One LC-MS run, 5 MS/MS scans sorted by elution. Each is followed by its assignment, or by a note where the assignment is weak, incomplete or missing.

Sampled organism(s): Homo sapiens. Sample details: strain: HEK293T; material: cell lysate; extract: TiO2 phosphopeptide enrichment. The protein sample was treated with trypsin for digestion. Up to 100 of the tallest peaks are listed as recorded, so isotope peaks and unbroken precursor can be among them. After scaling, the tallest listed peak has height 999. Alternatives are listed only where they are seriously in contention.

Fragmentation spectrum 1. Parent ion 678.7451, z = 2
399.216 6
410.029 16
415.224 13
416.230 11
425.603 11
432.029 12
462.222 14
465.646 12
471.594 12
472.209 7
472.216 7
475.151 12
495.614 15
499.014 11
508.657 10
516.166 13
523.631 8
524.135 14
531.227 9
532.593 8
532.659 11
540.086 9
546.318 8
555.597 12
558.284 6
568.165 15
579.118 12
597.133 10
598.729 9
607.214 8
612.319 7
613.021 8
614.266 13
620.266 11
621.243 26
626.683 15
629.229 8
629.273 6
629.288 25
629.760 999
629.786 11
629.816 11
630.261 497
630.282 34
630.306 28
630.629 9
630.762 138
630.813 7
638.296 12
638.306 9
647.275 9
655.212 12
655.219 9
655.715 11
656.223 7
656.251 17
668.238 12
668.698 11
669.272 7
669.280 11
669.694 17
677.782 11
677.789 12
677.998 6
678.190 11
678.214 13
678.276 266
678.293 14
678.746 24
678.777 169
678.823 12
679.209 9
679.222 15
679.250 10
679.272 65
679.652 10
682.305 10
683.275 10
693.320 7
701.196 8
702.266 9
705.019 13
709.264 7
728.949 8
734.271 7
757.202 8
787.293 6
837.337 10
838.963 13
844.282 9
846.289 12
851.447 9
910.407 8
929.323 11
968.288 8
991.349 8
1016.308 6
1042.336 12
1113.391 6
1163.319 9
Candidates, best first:
1. ENQIY[Phospho]S[Phospho]ADEK, tentative
Matched peaks:
629.760 precursor-H3PO4++
630.261 precursor-H3PO4++ 13C
678.746 precursor++
462.222 y4
629.229 y5
968.288 y7-NH3
1113.391 y8

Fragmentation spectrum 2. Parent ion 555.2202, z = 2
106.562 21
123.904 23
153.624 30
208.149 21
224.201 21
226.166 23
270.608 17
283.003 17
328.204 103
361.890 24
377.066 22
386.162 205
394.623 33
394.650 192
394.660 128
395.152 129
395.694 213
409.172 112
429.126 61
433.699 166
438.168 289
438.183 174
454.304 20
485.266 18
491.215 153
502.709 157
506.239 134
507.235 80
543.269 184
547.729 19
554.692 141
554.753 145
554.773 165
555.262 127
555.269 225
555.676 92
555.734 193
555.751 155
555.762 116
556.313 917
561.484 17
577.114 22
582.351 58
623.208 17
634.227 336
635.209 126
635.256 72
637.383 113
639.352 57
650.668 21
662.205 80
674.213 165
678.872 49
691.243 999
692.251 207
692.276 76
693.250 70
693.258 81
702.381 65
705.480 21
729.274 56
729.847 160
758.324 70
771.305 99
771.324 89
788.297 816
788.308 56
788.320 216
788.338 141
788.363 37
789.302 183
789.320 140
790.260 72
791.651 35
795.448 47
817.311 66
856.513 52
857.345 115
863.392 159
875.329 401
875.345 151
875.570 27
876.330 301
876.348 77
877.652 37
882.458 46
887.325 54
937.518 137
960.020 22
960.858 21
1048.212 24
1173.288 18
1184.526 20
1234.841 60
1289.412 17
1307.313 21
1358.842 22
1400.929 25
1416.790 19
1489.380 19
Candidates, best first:
1. SFSPGSY[Phospho]ER, leaning
Matched peaks:
691.243 y5
788.297 y6
875.329 y7
634.227 y4
876.330 y7 13C
438.168 y7++
692.251 y5 13C
394.650 y6++
674.213 y5-NH3
395.152 y6++ 13C
693.258 y5 13C2
693.250 y5 13C2

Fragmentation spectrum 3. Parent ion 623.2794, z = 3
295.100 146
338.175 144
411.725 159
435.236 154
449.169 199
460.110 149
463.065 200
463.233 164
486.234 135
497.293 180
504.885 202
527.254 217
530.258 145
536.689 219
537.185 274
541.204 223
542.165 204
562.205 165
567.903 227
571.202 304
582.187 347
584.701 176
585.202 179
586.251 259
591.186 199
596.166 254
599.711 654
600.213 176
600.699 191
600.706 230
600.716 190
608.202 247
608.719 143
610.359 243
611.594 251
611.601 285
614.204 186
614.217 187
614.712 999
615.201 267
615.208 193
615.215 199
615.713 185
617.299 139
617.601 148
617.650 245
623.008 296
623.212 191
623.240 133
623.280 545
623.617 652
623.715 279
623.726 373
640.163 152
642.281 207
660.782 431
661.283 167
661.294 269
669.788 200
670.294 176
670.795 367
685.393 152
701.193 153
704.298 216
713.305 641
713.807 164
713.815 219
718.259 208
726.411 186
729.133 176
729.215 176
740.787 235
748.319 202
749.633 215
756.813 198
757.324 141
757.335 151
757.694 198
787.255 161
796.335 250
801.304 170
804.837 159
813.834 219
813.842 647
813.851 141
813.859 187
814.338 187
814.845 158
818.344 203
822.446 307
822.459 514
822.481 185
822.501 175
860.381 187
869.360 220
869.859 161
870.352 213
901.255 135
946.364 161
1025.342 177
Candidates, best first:
1. IQNSSGTDY[Phospho]PDIHAAAK, fairly confident
Matched peaks:
623.617 precursor+++ 13C
813.842 y15++
713.305 y13++
623.280 precursor+++
660.782 y12-H2O++
822.446 y8
610.359 y6
869.360 y16-NH3++
704.298 y13-H2O++
504.885 y14+++
748.319 y14-NH3++
669.788 y12++
756.813 y14++
814.338 y15++ 13C
497.293 y5
670.294 y12++ 13C
661.283 y12-H2O++ 13C
713.807 y13++ 13C
869.859 y16-NH3++ 13C
411.725 y8++
804.837 y15-H2O++
814.845 y15++ 13C2
617.601 precursor-NH3+++
530.258 b5
338.175 b3-H2O

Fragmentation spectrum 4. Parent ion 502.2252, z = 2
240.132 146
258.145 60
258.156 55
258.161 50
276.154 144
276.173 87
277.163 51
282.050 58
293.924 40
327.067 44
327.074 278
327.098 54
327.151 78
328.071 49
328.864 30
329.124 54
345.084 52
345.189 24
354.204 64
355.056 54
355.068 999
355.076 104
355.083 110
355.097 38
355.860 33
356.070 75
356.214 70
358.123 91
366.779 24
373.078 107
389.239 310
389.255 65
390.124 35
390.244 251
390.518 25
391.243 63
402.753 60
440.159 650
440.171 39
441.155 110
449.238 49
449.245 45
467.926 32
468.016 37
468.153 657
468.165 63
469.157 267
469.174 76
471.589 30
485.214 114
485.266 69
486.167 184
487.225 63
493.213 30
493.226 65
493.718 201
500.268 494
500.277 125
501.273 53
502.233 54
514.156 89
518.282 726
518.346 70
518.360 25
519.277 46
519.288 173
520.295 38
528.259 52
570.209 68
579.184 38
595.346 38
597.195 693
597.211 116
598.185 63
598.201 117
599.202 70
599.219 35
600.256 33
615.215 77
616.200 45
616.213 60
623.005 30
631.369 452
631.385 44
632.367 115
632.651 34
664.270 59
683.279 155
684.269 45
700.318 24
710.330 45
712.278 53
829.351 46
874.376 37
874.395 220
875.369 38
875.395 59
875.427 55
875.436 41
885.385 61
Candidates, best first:
1. EY[Phospho]LELEK, confident
Matched peaks:
355.068 b2-H2O
518.282 y4
597.195 b4-H2O
468.153 b3-H2O
500.268 y4-H2O
631.369 y5
389.239 y3
469.157 b3-H2O 13C
874.395 y6
493.718 precursor-NH3++
486.167 b3
276.154 y2
598.201 b4-H2O 13C
632.367 y5 13C
373.078 b2
615.215 b4
599.202 b4-H2O 13C2
258.145 y2-H2O
875.395 y6 13C
501.273 y4-H2O 13C
345.084 a2
493.213 precursor-H2O++

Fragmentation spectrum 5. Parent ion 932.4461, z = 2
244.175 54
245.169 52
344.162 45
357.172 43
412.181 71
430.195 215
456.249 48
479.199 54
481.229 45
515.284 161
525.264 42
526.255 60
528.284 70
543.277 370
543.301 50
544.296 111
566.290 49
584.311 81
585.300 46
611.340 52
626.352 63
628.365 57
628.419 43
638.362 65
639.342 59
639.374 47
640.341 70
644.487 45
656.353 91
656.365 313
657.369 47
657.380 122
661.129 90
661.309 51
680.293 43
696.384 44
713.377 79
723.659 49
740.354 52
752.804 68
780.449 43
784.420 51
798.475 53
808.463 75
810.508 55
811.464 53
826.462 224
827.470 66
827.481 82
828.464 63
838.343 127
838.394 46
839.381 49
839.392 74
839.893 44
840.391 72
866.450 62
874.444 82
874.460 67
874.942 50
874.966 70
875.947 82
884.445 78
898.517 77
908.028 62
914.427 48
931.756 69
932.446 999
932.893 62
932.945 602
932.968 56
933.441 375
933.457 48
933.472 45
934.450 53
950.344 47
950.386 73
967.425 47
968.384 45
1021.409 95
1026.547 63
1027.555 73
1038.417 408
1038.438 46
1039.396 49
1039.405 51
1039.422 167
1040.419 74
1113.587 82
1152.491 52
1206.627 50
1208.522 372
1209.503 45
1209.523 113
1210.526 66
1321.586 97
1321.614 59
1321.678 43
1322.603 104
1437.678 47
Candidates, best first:
1. SVNEILGLAESS[Phospho]PNEPK, leaning
2. SVNEILGLAES[Phospho]SPNEPK, doubtful
Localization is not certain.
Matched peaks (top candidate):
932.446 precursor++
932.945 precursor++ 13C
1038.417 y9
933.441 precursor++ 13C2
1208.522 y11
543.277 b5
656.365 b6
826.462 b8
430.195 b4
515.284 a5
838.343 y7
1209.523 y11 13C
1021.409 y9-NH3
1113.587 b11
584.311 y5
713.377 b7
808.463 b8-H2O
839.392 y15++
1027.555 b10 13C
840.391 y15++ 13C2
412.181 b4-H2O
827.470 b8 13C
1210.526 y11 13C2
638.362 b6-H2O
1026.547 b10
526.255 b5-NH3
639.342 b6-NH3
1321.614 y12
628.365 a6
798.475 a8
740.354 y7-H3PO4
661.309 y12++
566.290 y5-H2O
456.249 internal-VNEI
657.369 b6 13C
950.344 y8-NH3
839.893 y15++ 13C
525.264 b5-H2O